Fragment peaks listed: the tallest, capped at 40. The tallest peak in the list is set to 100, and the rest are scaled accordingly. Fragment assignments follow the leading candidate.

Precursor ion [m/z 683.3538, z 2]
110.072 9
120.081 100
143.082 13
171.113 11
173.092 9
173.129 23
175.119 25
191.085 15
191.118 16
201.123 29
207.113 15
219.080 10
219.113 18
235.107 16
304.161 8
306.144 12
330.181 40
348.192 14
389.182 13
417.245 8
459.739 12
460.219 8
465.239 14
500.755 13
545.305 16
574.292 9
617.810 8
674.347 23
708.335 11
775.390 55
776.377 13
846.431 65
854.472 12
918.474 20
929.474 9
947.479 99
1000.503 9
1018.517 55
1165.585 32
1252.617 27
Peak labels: y1 +R at 175.12 | y2 +E at 304.16 | y3 +L at 417.25 | y4 +Q at 545.31 | y5 +E at 674.35 | y6 +T at 775.39 | y7 +A at 846.43 | y8 +T at 947.48 | y9 +A at 1018.52 | y10 +F at 1165.59 | y11 +S at 1252.62 | b2 +IS at 201.12 | b3 +F at 348.19 | y8-H2O at 929.47 | y8-H2O++ at 465.24 | y9-H2O at 1000.50 | y9-H2O++ at 500.76 | y10-H2O++ at 574.29 | y11-H2O++ at 617.81 | b3-H2O at 330.18 | a2 at 173.13 | int(AT) at 173.09 | int(FA-CO) at 191.12 | int(SF-CO) at 207.11 | int(FA) at 219.11 | int(SF) at 235.11 | int(SFA) at 306.14 | Imm-F at 120.08
First choice: ISFATATEQLER - near certain, 99%
Elemental formula: C59H96N16O21
Theoretical neutral mass: 1364.6936 Da
Bond coverage: 11 of 11
Species: Paracoccus denitrificans
Measured neutral mass: 1364.693 Da

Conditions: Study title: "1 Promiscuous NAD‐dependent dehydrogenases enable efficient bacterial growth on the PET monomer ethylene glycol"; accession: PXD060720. The sample was taken from Paracoccus denitrificans SD1. The digestion used trypsin. Fragmentation by HCD; spectra measured on Orbitrap Exploris 480.